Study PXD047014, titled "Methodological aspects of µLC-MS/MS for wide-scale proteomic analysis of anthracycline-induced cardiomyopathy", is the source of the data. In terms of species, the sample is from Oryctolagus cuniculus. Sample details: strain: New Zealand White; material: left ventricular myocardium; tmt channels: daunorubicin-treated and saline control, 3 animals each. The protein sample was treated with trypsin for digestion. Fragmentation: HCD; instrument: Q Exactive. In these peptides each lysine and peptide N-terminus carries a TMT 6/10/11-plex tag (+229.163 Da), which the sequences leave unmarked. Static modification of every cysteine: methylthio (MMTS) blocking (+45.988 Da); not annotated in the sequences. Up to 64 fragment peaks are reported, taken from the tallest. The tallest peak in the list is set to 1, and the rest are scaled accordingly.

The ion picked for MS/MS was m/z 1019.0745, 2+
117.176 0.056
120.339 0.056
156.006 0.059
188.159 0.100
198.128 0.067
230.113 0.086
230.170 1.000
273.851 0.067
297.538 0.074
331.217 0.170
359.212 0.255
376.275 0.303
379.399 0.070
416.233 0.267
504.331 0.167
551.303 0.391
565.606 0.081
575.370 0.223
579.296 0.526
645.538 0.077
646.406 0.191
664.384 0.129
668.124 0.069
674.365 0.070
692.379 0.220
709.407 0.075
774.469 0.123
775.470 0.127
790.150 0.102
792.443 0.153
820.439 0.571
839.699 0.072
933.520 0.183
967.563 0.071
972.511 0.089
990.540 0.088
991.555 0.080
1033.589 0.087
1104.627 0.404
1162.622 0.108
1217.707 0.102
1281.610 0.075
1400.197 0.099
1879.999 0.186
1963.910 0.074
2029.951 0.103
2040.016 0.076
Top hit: EGYLQIGATTQAAQK (99%)
Monoisotopic mass: 2036.1308 Da
Precursor mass error: +1.8 ppm
Cleavages seen: 13 of 14
Neutral mass: 2036.134 Da
Order taken from the database: A8-T9
Labelled peaks: 230.113 = int. TQ, 230.170 = cleaved tag, 331.217 = a1, 359.212 = b1, 376.275 = y1, 416.233 = b2, 504.331 = y2, 551.303 = a3, 575.370 = y3, 579.296 = b3, 646.406 = y4, 664.384 = y11-H2O²⁺, 674.365 = b4-H2O, 692.379 = b4, 774.469 = y5, 792.443 = a5, 820.439 = b5, 933.520 = b6, 990.540 = b7, 1104.627 = y9, 1162.622 = b9, 1217.707 = y10